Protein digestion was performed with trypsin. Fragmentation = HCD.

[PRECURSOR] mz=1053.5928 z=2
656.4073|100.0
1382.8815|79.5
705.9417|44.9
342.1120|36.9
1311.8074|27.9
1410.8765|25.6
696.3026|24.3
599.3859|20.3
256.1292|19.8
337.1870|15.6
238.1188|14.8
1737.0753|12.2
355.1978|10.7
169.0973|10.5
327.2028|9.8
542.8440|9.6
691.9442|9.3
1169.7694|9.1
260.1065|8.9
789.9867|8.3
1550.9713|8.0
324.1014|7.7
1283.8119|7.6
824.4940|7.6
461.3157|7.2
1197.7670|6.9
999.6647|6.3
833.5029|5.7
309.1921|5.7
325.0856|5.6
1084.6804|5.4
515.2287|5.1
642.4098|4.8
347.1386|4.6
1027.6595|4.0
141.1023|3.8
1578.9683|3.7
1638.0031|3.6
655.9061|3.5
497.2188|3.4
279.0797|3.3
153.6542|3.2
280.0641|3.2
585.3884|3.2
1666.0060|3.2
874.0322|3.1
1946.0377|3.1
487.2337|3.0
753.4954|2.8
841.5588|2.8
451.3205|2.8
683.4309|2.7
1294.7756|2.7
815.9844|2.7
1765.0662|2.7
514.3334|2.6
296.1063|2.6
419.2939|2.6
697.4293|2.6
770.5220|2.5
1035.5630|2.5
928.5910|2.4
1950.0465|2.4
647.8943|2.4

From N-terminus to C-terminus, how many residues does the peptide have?
17 residues.

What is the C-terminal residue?
Tyrosine, written Y.

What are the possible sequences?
{"[TMTpro]-RPLVASVGLNVPASVC[Carbamidomethyl]Y": 0.99}

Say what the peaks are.
141.1023 (PA-CO internal); 169.0973 (PA internal); 238.1188 (PAS-H2O internal); 256.1292 (PAS internal); 260.1065 (VC[Carbamidomethyl] internal); 324.1014 (y2-H2O); 327.2028 (LNV internal); 342.1120 (y2); 347.1386 (SVC[Carbamidomethyl] internal); 355.1978 (VPAS internal); 461.3157 (b1); 515.2287 (PASVC[Carbamidomethyl] internal); 542.8440 (b8++); 599.3859 (b9++); 647.8943 (b10-NH3++); 656.4073 (b10++); 696.3026 (y6); 697.4293 (b11-NH3++); 705.9417 (b11++); 753.4954 (b4-NH3); 770.5220 (b4); 789.9867 (b13++); 824.4940 (b14-H2O++); 833.5029 (b14++); 841.5588 (b5); 874.0322 (b15-H2O++); 928.5910 (b6); 999.6647 (a7); 1027.6595 (b7); 1084.6804 (b8); 1169.7694 (a9); 1197.7670 (b9); 1283.8119 (a10); 1294.7756 (b10-NH3); 1311.8074 (b10); 1382.8815 (a11); 1410.8765 (b11); 1550.9713 (a13); 1578.9683 (b13); 1638.0031 (a14); 1666.0060 (b14); 1737.0753 (a15); 1765.0662 (b15)

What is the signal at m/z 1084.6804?
m/z 1084.6804 is identified as b8, representing the first 8 residues (RPLVASVG), charge 1+.

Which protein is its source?
Putative cytochrome b-c1 complex subunit Rieske-like protein 1 (UQCRFS1P1, P0C7P4, Homo sapiens), residues 71 to 87 (not unique: other genes encoding it, 1).

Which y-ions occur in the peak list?
y2 and y6.